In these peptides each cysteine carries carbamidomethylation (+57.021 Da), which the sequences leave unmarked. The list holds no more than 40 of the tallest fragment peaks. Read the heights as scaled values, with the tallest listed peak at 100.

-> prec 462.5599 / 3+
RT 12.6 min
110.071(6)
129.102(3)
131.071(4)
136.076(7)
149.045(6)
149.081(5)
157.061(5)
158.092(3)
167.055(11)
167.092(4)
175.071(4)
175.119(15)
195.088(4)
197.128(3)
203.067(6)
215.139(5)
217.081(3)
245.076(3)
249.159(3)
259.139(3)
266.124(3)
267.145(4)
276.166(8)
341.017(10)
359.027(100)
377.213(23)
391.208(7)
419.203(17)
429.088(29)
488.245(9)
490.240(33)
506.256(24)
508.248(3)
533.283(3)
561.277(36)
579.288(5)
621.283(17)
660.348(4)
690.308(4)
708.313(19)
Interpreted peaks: imm(H) 110.071 | y_1-NH3 158.092 | int GH-CO 167.092 | int SD-CO 175.071 | y_1 175.119 | int GH 195.088 | int SD 203.067 | a_2 215.139 | int DE-CO 217.081 | int DE 245.076 | y_2-NH3 259.139 | int GHA 266.124 | y_2 276.166 | y_3 377.213 | b_4-H2O 419.203 | y_4-H2O 488.245 | b_5-H2O 490.240 | y_4 506.256 | b_5 508.248 | b_6-H2O 561.277 | b_6 579.288 | y_5 621.283 | b_7-H2O 660.348 | y_6-H2O 690.308 | y_6 708.313
Possible identities:
1. ELGHAAVSDETTR, 0.99
Mods: none | Calculated mass: 1384.6583 Da | Mass error: -0.3 ppm | Bond coverage: 8 of 12 | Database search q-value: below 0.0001 | Measured neutral mass: 1384.658 Da | Order not fixed by the main ion series: E1-A5

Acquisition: Protein cleavage by trypsin. Mass spectrometer Q Exactive, fragmentation HCD.